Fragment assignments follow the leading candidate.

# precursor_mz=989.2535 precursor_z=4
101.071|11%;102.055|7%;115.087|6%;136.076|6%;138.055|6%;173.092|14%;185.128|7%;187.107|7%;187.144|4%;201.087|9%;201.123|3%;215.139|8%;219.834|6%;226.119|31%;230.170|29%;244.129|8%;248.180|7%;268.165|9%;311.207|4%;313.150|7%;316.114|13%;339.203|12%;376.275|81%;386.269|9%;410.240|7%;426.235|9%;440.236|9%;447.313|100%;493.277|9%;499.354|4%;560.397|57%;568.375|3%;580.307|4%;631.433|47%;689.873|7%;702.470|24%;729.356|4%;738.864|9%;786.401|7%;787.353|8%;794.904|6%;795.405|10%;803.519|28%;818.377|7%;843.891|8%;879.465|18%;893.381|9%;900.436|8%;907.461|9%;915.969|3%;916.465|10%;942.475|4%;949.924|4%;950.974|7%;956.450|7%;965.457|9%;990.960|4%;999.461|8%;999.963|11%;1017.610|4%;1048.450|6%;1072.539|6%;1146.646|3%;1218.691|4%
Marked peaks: y1 +K[+229.1629] (376.28) | y2 +A (447.31) | y3 +L (560.40) | y4 +A (631.43) | y5 +A (702.47) | y6 +T (803.52) | y8 +DV (1017.61) | y9 +E (1146.65) | b1 +[+229.1629]-R (386.27) | b2 +L (499.35) | b5 +S[+79.9663]NV (879.47) | b5(2+) (440.24) | b3-H3PO4 (568.38) | b12-H3PO4(2+) (787.35) | b13-H3PO4(2+) (843.89) | b14-H3PO4(2+) (900.44) | b16-H2O(2+) (1048.45) | int(AT) (173.09) | int(LA) (185.13) | int(VS) (187.11) | int(TL-CO) (187.14) | int(AE) (201.09) | int(VT) (201.12) | int(TL) (215.14) | int(PQ) (226.12) | int(TAA) (244.13) | int(SPQ) (313.15) | int(AED) (316.11) | int(PQL) (339.20) | int(PQLA) (410.24) | int(SPQL) (426.24) | immonium Q (101.07) | immonium E (102.06) | whole tag (230.17)
Interpretation: [+229.1629]-RLS[+79.9663]NVSS[+79.9663]SGS[+79.9663]INLLESPQLATLAEDVTAALAK[+229.1629], 20%; or [+229.1629]-RLS[+79.9663]NVSSS[+79.9663]GS[+79.9663]INLLESPQLATLAEDVTAALAK[+229.1629], 15%; or [+229.1629]-RLS[+79.9663]NVS[+79.9663]SSGS[+79.9663]INLLESPQLATLAEDVTAALAK[+229.1629], 15%; or [+229.1629]-RLS[+79.9663]NVSS[+79.9663]S[+79.9663]GSINLLESPQLATLAEDVTAALAK[+229.1629], 15%
Measured neutral mass: 3952.985 Da

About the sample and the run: This sample is of Mus musculus origin. The sample: method: TMT labelled, phosphopeptide enrichment, LC-MS/MS. Protease used: trypsin. Fragmentation type: HCD.